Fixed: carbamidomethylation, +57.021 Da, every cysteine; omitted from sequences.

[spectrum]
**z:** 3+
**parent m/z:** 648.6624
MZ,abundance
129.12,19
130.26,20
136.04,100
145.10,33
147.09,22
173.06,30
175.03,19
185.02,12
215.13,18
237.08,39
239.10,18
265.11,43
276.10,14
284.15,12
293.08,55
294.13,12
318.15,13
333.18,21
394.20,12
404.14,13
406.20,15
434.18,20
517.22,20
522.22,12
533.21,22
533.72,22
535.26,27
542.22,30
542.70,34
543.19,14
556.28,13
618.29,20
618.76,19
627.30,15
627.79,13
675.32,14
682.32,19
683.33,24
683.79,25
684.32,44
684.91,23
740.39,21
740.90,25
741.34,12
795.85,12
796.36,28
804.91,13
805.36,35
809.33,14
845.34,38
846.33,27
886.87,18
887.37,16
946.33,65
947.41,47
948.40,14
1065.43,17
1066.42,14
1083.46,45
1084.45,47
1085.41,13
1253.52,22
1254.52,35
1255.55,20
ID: ATYELLGLHTYFTTGEK, probability 99%
PTMs: none | Formula: C90H134N20O28 | Calculated mass: 1942.9676 Da | Bonds covered: 14 of 16 | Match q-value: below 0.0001 | Protein: Ribosome-binding ATPase YchF (ychF, Q116H3) | Position in protein: 272-288 | Stretches of unproven order: A1-T2, G7-L8
What each peak is:
- immonium Y, 136.04
- y8, 946.33
- y8 isotope, 947.41
- y9, 1083.46
- y12^2+, 684.32
- y7, 845.34
- y14^2+, 805.36
- y9^2+, 542.70
- a2, 145.10
- b2, 173.06
- y5, 535.26
- y1, 147.09
- y11, 1253.52
- y13^2+, 740.39
- y3, 333.18
- y4, 434.18
- y5-H2O, 517.22
- y6, 682.32
- y15^2+, 886.87
- y9-H2O, 1065.43
- y11^2+, 627.30
- y9-H2O isotope, 1066.42
- y2, 276.10
- b3-H2O, 318.15

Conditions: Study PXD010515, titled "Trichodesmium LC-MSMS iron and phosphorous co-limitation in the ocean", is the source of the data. Material from Trichodesmium erythraeum IMS101 was analysed. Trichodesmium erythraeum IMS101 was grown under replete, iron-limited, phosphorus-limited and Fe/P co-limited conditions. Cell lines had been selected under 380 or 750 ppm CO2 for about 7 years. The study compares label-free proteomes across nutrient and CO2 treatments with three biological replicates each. Recorded for this sample: strain: IMS101. Digested with trypsin. Recorded on Orbitrap Fusion. Low-resolution MS/MS; allow 0.5 m/z on fragment masses.